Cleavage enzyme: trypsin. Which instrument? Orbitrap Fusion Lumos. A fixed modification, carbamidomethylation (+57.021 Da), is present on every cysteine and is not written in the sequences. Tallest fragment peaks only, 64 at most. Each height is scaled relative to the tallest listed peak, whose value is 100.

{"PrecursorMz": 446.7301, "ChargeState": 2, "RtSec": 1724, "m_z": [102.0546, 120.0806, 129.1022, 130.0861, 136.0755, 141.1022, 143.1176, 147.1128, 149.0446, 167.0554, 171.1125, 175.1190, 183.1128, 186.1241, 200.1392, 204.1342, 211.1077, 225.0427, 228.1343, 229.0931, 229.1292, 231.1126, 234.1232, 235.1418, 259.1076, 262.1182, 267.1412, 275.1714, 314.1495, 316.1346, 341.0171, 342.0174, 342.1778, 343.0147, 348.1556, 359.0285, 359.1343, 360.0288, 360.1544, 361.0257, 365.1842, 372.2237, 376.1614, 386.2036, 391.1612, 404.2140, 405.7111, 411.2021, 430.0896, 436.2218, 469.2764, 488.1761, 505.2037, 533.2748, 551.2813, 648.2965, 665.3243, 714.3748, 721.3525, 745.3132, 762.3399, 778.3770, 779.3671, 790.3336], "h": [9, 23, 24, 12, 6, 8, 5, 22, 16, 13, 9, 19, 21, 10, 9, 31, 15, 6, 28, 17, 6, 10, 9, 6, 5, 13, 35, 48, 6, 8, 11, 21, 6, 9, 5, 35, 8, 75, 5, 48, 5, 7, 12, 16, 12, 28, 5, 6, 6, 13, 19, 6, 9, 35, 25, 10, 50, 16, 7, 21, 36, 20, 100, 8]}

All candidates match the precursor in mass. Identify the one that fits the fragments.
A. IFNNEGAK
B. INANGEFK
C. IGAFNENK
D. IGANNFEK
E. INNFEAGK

Choice E (INNFEAGK). The counts of b and y ions that match are 4 for A, 4 for B, 3 for C, 3 for D and 9 for E.

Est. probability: 99%
Peak annotations: {"immonium E": 102.0546, "immonium F": 120.0806, "y1-H2O": 129.1022, "y1-NH3": 130.0861, "y1": 147.1128, "y2-H2O": 186.1241, "a2": 200.1392, "y2": 204.1342, "b2-NH3": 211.1077, "b2": 228.1343, "int. NN": 229.0931, "int. NF-CO": 234.1232, "int. NF": 262.1182, "y5-H2O++": 267.1412, "y3": 275.1714, "b3": 342.1778, "int. FEA": 348.1556, "int. NNF": 376.1614, "y4-H2O": 386.2036, "int. NFE": 391.1612, "y4": 404.2140, "int. NNFE": 505.2037, "y5-H2O": 533.2748, "y5": 551.2813, "y6-NH3": 648.2965, "y6": 665.3243, "y7-NH3": 762.3399, "y7": 779.3671}